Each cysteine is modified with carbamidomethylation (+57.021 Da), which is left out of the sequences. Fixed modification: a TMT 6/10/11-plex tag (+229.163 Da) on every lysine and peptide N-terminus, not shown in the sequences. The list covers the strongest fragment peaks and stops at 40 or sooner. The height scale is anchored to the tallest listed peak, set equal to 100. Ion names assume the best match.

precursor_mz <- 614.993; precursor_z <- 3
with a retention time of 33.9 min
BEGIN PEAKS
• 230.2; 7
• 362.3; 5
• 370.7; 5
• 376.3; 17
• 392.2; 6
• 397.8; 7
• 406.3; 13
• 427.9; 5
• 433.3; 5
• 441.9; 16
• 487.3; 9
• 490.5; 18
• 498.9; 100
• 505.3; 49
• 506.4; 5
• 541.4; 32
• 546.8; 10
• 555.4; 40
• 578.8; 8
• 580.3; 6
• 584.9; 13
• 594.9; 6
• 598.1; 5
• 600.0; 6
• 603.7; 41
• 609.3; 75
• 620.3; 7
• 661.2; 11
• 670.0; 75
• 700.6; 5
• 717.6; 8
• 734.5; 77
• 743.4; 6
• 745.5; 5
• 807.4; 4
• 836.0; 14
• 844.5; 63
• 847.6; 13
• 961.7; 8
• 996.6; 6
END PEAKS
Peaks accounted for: {"y1 +K": 376.3, "y2 +E": 505.3, "y3 +D": 620.3, "y5 +IN": 847.6, "y6 +N": 961.7, "b3 +RGH": 580.3, "b5^2 +CA": 406.3, "b6^2 +A": 441.9, "b7 +N": 996.6, "b7^2": 498.9, "b8^2 +I": 555.4, "b10^2 +ND": 670.0, "y2-18": 487.3, "b10-18^2 or b10-17^2": 661.2, "y4 or b11^2": 734.5, "parent-18^3": 609.3, "y2+i": 506.4}
Best match: RGHCAANINDEK (very high)
Chemical formula: C70[13C]8H129N23[15N]2O24S
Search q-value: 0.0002
From protein: Serine/threonine-protein phosphatase PP1 isozyme 9 (PAPYR_125, A0ABQ8UUX6)
Measured neutral mass: 1841.957 Da
Residues the ladder does not order: R1-H3, C4-A5

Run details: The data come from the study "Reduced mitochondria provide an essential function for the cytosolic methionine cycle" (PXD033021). Sample from Paratrimastix pyriformis. Sample details: material: cells; tmt channels: differential centrifugation subcellular fractions (LOPIT). Proteolysis was carried out with trypsin. Instrument: Orbitrap Fusion, CID. Fragment m/z values are accurate only to about 0.5.